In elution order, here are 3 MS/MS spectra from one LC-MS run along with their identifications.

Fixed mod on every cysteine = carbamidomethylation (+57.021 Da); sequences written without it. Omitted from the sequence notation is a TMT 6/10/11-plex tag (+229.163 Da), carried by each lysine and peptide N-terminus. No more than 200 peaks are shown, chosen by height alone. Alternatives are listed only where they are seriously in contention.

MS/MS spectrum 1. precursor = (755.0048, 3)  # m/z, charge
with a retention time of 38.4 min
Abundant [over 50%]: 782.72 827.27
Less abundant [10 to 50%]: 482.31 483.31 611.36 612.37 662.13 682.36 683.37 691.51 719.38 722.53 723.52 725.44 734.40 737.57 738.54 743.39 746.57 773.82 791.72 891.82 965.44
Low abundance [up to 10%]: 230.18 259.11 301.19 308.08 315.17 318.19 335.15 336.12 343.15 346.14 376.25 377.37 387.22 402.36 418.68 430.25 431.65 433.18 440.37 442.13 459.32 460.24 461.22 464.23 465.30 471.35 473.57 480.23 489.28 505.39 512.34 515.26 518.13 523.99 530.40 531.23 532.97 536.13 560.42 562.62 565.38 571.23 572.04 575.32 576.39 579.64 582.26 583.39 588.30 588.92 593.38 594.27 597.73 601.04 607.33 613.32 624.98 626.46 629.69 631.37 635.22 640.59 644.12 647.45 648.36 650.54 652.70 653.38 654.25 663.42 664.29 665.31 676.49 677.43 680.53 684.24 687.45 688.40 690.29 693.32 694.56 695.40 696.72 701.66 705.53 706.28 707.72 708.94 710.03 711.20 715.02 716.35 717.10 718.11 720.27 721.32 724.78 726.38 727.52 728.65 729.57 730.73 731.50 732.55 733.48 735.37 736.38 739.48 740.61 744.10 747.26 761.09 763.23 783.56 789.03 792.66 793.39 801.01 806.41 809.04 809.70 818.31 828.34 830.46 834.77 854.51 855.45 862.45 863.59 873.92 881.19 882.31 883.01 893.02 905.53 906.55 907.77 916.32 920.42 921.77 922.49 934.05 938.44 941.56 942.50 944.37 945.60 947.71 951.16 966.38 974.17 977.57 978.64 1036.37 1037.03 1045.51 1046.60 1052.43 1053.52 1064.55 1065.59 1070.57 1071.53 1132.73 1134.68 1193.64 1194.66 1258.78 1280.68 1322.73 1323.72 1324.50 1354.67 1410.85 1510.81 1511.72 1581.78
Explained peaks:
335.15 → y(2)
482.31 → y(3)
611.36 → y(4)
682.36 → y(5)
854.51 → y(7)
941.56 → y(8)
1070.57 → y(9)
301.19 → b(1)
560.42 → b(4)
647.45 → b(5)
734.40 → b(6)
862.45 → b(8)
977.57 → b(9)
1064.55 → b(10)
532.97 → b(10) 2+
1193.64 → b(11)
1322.73 → b(12)
662.13 → b(12) 2+
705.53 → b(13) 2+
791.72 → b(15) 2+
827.27 → b(16) 2+
891.82 → b(17) 2+
465.30 → y(3)-NH3
593.38 → y(4)-H2O
736.38 → y(6)-NH3
588.30 → b(11)-H2O 2+
782.72 → b(15)-H2O 2+
483.31 → y(3) isotope
594.27 → y(4)-H2O isotope
612.37 → y(4) isotope
855.45 → y(7) isotope
863.59 → b(8) isotope
978.64 → b(9) isotope
1065.59 → b(10) isotope
1194.66 → b(11) isotope
Proposed sequence: ATGTSSGAN[Deamidated]SEESTAAEFCR
Posterior probability: 90%
Modified residues: deamidation on N9 | Bond coverage: 14 of 19 | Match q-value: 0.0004 | Organism: Homo sapiens | Neutral mass: 2261.993 Da

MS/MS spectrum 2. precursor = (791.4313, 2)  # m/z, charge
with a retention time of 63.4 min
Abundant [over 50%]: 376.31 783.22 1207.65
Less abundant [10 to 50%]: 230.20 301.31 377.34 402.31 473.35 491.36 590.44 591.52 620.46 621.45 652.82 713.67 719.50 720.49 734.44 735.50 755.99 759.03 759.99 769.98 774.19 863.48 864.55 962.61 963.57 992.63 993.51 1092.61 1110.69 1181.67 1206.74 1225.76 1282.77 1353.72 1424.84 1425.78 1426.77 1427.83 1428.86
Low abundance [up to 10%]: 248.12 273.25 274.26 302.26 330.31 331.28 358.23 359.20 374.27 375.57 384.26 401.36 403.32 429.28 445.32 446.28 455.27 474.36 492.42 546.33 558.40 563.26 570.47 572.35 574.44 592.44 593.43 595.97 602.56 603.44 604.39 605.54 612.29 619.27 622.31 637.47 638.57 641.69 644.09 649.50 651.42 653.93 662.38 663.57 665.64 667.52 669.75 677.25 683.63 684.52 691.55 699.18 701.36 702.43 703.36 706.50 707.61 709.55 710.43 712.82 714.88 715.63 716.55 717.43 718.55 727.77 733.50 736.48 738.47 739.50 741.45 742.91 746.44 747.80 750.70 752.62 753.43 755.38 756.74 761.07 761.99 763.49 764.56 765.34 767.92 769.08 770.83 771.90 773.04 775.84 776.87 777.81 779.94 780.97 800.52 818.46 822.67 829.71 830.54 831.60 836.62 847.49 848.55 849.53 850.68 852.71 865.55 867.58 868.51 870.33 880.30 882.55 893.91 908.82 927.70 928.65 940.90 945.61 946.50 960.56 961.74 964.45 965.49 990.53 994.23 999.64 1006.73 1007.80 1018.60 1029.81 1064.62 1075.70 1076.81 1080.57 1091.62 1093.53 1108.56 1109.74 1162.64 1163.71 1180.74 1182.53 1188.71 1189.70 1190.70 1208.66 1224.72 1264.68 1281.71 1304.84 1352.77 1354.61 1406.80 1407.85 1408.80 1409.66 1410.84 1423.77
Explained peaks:
376.31 → y(1)
491.36 → y(2)
590.44 → y(3)
719.50 → y(4)
848.55 → y(5)
962.61 → y(6)
1109.74 → y(7)
1180.74 → y(8)
1281.71 → y(9)
301.31 → b(1)
402.31 → b(2)
473.35 → b(3)
620.46 → b(4)
734.44 → b(5)
863.48 → b(6)
992.63 → b(7)
1206.74 → b(9)
830.54 → y(5)-H2O
1092.61 → y(7)-NH3
1162.64 → y(8)-H2O
455.27 → b(3)-H2O
1188.71 → b(9)-H2O
1189.70 → b(9)-NH3
273.25 → a(1)
374.27 → a(2)
445.32 → a(3)
377.34 → y(1) isotope
403.32 → b(2) isotope
492.42 → y(2) isotope
849.53 → y(5) isotope
1093.53 → y(7)-NH3 isotope
1163.71 → y(8)-H2O isotope
Proposed sequence: ATAFNEQ[Deamidated]VDK
Posterior probability: 95%
Modified residues: deamidation on Q7 | Bond coverage: 9 of 9 | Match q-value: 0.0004 | Organism: Homo sapiens | Neutral mass: 1580.848 Da

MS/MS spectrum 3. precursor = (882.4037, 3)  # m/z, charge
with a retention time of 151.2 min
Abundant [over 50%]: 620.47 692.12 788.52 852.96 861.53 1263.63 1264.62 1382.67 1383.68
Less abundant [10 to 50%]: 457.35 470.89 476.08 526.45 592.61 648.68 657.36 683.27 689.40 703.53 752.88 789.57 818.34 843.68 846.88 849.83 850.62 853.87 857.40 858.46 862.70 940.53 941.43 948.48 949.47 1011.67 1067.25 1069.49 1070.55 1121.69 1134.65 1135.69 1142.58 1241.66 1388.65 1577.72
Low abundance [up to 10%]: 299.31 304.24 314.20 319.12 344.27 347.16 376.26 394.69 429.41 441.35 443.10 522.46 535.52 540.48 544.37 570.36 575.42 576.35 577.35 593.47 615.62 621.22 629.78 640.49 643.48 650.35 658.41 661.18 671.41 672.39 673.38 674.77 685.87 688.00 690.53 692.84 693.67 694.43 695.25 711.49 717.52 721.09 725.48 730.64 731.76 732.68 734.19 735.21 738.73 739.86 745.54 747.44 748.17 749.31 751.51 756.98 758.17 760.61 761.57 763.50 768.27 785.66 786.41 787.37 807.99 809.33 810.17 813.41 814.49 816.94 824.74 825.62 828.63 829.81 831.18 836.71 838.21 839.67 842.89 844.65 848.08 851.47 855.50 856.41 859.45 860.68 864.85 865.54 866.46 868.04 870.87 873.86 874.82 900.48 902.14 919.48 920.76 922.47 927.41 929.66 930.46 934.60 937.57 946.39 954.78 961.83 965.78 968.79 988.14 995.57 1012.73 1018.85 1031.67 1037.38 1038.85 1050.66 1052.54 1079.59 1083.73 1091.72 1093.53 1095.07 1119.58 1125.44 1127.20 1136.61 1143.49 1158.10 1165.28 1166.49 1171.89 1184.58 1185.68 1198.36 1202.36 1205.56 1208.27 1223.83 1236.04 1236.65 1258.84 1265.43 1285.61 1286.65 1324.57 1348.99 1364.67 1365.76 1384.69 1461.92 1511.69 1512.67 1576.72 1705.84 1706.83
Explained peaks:
304.24 → y(2)
441.35 → y(3)
570.36 → y(4)
657.36 → y(5)
940.53 → y(7)
470.89 → y(7) 2+
1069.49 → y(8)
1184.58 → y(9)
592.61 → y(9) 2+
1285.61 → y(10)
429.41 → y(10) 3+
1382.67 → y(11)
692.12 → y(11) 2+
1511.69 → y(12)
849.83 → y(13) 2+
576.35 → b(3)
689.40 → b(4)
788.52 → b(5)
948.48 → b(6)
1134.65 → b(7)
1263.63 → b(8)
1576.72 → b(11)
1705.84 → b(12)
922.47 → y(7)-H2O
747.44 → y(12)-H2O 2+
671.41 → b(4)-H2O
577.35 → b(3) isotope
658.41 → y(5) isotope
690.53 → b(4) isotope
789.57 → b(5) isotope
941.43 → y(7) isotope
1264.62 → b(8) isotope
1286.65 → y(10) isotope
1383.68 → y(11) isotope
1512.67 → y(12) isotope
Proposed sequence: SVCLVCWEPTDEPWSEHER
Posterior probability: 99%
Modified residues: only the fixed ones | Bond coverage: 14 of 18 | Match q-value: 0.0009 | Organism: Homo sapiens | Neutral mass: 2644.189 Da

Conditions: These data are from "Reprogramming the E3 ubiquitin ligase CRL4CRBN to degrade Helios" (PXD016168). Source organism: Homo sapiens. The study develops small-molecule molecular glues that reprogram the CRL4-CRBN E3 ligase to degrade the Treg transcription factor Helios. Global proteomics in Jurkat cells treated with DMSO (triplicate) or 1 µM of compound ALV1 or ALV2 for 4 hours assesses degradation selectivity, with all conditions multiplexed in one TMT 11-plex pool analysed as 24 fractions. Sample details: run type: fraction series; strain: Jurkat; material: cells; health: T-cell acute lymphoblastic leukemia cell line; time: 4 hours; tmt channels: vehicle (DMSO) x3, ALV1 1 µM, ALV2 1 µM; fraction: 21. Proteins were subjected to digestion with trypsin. Setup: Orbitrap Fusion Lumos, CID. Fragment tolerance: 0.5 m/z.